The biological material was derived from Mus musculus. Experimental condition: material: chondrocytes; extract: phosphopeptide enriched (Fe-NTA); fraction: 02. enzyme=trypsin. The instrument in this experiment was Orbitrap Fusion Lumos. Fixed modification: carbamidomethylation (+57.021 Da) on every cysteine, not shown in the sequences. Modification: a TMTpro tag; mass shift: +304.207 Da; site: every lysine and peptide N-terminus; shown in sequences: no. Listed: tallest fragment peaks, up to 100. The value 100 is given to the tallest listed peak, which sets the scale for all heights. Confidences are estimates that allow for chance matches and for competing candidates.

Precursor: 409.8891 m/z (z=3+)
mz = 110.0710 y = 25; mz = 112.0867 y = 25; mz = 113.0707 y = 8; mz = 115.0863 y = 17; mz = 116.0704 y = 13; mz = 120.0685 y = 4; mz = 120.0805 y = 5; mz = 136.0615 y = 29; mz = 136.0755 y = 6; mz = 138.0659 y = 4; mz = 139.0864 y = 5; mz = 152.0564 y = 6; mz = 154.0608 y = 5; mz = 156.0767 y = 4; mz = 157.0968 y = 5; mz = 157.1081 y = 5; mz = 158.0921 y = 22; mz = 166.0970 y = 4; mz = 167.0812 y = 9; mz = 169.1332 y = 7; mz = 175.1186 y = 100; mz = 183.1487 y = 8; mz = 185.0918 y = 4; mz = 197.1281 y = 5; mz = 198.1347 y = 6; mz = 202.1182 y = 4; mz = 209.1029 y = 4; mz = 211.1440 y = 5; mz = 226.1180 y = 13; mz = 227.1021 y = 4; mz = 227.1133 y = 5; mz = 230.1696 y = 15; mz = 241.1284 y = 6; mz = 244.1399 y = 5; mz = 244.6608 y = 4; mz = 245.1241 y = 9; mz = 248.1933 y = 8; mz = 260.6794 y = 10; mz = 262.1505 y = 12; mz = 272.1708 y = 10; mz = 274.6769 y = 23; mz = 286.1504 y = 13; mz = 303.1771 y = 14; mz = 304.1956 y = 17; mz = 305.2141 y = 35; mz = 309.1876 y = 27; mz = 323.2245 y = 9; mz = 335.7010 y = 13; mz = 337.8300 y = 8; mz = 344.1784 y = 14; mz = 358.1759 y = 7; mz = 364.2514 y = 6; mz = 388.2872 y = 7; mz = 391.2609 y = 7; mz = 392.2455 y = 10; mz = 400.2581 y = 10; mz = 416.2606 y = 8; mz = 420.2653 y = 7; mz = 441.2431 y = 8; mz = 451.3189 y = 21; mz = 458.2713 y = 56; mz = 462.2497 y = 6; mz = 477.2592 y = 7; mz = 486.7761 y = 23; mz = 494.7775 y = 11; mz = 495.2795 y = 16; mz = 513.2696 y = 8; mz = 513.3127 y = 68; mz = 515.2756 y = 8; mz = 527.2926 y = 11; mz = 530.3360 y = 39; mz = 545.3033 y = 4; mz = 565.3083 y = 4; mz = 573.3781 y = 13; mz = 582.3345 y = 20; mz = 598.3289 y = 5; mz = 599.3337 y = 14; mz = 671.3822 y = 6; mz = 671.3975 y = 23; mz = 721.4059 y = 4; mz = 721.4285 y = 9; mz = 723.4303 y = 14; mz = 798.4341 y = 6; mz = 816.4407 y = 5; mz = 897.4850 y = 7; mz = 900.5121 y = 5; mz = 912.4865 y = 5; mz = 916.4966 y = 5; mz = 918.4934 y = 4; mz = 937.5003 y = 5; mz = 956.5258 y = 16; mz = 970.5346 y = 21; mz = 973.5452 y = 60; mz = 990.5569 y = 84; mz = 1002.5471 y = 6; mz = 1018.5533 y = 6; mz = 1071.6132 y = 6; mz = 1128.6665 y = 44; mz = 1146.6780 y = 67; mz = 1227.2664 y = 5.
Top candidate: SRS(ph)PIQR
ID confidence: more likely than not
Next best: SRS(ph)PLQR, less likely
The sequence fits with Ile and with Leu.
Measured neutral mass: 1226.645 Da
Peak identities (best match): 112.0867 (immonium R-NH3), 157.1081 (y1-H2O), 158.0921 (y1-NH3), 175.1186 (y1), 274.6769 (b2(2+)), 286.1504 (y2-NH3), 303.1771 (y2), 305.2141 (cleaved tag), 309.1876 (b3-H3PO4(2+)), 358.1759 (b3(2+)), 364.2514 (a1), 392.2455 (b1), 416.2606 (y3), 513.3127 (y4), 530.3360 (b2-H2O), 582.3345 (y5-H3PO4)